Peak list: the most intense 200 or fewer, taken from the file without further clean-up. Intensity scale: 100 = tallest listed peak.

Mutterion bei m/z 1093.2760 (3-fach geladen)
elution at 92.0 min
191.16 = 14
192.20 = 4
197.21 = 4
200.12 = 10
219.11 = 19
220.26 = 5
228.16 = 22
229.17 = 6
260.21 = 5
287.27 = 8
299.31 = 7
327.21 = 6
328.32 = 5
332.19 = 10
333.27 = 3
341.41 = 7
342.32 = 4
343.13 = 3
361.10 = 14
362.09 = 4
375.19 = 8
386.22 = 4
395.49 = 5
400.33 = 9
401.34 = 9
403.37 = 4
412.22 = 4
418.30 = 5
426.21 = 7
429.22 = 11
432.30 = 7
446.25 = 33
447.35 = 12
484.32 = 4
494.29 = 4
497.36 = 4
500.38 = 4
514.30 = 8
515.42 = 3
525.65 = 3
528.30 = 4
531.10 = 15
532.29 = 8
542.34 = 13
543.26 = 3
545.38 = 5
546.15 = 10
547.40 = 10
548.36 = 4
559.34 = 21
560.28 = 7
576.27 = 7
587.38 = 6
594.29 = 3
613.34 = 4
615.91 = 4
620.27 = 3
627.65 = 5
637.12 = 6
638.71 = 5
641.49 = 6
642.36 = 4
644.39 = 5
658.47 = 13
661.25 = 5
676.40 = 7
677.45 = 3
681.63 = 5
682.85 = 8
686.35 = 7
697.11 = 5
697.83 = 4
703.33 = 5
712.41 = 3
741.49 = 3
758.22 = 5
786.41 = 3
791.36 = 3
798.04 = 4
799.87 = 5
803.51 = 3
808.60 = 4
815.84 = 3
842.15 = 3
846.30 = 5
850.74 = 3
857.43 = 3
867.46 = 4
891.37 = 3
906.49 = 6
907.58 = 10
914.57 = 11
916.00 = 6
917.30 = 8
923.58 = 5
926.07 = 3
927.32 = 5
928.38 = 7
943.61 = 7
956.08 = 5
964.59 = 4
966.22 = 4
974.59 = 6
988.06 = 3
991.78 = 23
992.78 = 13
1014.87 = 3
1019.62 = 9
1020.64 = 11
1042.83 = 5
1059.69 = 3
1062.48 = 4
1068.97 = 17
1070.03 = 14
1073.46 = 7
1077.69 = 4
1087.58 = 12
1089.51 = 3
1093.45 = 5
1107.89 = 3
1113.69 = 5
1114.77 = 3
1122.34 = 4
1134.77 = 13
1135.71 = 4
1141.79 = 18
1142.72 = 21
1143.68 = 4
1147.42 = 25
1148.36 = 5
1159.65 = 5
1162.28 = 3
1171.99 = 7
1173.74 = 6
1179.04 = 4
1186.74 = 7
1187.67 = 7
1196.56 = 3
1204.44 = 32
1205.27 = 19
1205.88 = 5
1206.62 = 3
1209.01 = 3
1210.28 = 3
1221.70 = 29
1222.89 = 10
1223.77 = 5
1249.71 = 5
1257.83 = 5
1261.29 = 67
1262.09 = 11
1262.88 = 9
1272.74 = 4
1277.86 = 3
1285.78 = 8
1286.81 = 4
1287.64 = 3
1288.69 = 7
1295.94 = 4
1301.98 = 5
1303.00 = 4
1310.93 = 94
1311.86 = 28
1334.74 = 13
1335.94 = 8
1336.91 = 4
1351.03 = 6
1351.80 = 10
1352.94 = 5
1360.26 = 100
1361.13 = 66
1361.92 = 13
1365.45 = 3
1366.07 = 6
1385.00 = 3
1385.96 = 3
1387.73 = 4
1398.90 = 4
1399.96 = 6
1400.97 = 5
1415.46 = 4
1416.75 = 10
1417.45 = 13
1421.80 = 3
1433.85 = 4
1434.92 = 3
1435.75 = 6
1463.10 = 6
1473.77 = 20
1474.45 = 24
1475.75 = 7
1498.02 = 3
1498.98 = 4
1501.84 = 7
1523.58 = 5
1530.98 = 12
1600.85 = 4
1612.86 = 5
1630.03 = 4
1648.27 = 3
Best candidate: unassigned
Neutral mass: 3276.806 Da

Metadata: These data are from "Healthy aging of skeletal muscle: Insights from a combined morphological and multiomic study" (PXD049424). Sample from Homo sapiens. The sample: material: skeletal muscle biopsy; clinical group: healthy (no neuromuscular disorder); extract: whole tissue protein lysate, tryptic digest. Proteins were proteolysed with trypsin. Precursors were fragmented using HCD; instrument: Orbitrap Fusion Lumos. Fragment tolerance: 0.5 m/z.